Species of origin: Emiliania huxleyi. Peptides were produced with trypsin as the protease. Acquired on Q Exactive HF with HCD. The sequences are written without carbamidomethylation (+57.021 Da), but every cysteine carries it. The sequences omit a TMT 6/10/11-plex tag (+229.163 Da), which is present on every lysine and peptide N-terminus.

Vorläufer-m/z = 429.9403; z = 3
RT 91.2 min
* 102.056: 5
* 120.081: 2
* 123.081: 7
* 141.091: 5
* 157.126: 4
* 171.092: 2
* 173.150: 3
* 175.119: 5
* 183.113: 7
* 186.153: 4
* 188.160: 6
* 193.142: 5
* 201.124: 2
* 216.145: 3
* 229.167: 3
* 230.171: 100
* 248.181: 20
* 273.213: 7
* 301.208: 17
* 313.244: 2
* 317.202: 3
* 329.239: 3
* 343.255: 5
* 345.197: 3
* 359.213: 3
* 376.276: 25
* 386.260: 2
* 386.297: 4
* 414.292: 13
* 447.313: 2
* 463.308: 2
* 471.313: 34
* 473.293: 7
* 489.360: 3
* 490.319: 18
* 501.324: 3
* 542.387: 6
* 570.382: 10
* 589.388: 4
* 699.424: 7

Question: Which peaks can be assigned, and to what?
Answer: y1 +K 376.276 | y2 +N 490.319 | y3 +V 589.388 | b1 +A 301.208 | b2 +I 414.292 | b3 +G 471.313 | b4 +V 570.382 | b5 +E 699.424 | y2-NH3 473.293 | a1 273.213 | a2 386.297 | a4 542.387 | imm(E) 102.056 | tag ion 230.171

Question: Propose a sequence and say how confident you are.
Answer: AIGVEVNK (prob. 0.99)

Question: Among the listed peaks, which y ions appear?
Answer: y1, y2 and y3.

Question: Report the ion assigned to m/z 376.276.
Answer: Assignment for m/z 376.276: y1, i.e. the last residue (K), charge 1+.